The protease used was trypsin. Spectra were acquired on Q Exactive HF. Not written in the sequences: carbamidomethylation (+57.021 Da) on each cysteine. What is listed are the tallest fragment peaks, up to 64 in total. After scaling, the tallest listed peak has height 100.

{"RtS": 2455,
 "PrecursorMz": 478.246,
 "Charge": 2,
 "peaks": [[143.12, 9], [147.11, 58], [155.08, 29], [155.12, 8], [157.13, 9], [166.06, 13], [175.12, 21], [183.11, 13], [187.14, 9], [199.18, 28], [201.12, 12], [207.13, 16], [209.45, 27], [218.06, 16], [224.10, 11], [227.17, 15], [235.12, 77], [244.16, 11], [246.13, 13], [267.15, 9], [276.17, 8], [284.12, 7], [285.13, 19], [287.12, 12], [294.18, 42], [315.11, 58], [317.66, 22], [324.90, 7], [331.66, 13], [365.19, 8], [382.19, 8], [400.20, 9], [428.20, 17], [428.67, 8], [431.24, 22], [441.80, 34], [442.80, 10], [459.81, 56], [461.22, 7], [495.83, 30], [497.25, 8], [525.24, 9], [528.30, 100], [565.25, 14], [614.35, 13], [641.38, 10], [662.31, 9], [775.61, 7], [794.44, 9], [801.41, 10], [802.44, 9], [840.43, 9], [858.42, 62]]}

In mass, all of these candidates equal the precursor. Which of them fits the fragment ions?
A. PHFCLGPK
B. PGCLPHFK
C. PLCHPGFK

B, that is, PGCLPHFK. b and y ions matched in the spectrum: 5 for A, 13 for B and 5 for C.

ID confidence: almost certain, 99%
Matched peaks:
y1 147.11
y2 294.18
y3 431.24
y4 528.30
y5 641.38
y6 801.41
y7 858.42
b2 155.08
b3 315.11
b4 428.20
b5 525.24
b6 662.31
b6^2 331.66
y2-18 276.17
a3 287.12
a4 400.20
a5 497.25
int GC 218.06
int HF 285.13